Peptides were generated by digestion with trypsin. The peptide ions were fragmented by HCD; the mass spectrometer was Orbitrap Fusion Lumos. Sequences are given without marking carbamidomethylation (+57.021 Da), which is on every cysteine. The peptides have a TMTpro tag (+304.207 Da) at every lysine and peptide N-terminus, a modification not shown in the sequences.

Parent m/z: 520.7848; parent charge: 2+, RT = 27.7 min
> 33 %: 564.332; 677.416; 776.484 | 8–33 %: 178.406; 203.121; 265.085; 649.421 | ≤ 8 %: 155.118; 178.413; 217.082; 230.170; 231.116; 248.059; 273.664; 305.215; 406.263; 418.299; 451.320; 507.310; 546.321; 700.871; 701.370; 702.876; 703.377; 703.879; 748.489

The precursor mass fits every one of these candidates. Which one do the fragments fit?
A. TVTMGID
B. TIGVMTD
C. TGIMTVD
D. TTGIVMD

D fits best. How many b and y ions does each candidate match? 1 for A, 1 for B, 1 for C and 6 for D.

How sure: almost certain, 98%
Ions assigned:
| m/z | ion |
|---|---|
| 677.416 | b4 |
| 564.332 | b3 |
| 776.484 | b5 |
| 649.421 | a4 |
| 265.085 | y2 |
| 203.121 | int(VM-CO) |
| 748.489 | a5 |
| 406.263 | b1 |
| 231.116 | int(VM) |
| 507.310 | b2 |
| 546.321 | b3-H2O |
| 305.215 | cleaved tag |